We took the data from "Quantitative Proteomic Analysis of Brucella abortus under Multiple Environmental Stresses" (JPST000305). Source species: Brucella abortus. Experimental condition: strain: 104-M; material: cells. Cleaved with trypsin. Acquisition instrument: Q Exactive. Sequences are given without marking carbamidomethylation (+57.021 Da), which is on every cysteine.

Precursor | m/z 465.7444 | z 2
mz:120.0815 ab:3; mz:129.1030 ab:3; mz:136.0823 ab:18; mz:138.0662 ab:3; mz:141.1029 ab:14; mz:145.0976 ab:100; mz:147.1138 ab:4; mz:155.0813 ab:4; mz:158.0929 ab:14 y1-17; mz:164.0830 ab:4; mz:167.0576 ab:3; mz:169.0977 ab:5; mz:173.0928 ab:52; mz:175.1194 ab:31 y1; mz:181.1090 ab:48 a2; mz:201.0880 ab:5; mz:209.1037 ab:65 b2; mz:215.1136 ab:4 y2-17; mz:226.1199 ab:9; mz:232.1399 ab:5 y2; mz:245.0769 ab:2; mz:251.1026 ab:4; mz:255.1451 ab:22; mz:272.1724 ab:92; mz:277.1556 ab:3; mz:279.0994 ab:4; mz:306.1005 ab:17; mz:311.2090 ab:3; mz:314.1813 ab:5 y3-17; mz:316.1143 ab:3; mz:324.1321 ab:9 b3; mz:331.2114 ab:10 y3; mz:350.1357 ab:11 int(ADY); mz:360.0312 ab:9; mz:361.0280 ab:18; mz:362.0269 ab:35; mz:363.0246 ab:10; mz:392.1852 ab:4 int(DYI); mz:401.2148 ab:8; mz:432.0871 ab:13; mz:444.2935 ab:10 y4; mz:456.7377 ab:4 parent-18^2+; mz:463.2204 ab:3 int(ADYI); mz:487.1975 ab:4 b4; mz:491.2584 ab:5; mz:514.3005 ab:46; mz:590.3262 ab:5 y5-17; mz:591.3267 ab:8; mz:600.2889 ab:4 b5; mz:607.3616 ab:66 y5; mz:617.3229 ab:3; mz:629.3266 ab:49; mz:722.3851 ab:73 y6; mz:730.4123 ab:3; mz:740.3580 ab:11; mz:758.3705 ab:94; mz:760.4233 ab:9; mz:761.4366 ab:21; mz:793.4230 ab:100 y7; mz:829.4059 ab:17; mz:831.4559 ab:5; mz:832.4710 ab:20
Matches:
1. HADYIVGR (prob. 0.99)
PTMs: none; Error: +2.5 ppm; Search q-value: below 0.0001; From protein: Renal dipeptidase family protein (BruAb2_0572, Q578E5); Location: 277-284; Order taken from the database: none
Probable second peptide in the scan: TAEDLEPR (2+), giving 173.0928 b2 | 272.1724 y2 | 401.2148 y3 | 514.3005 y4 | 629.3266 y5 | 758.3705 y6 | 829.4059 y7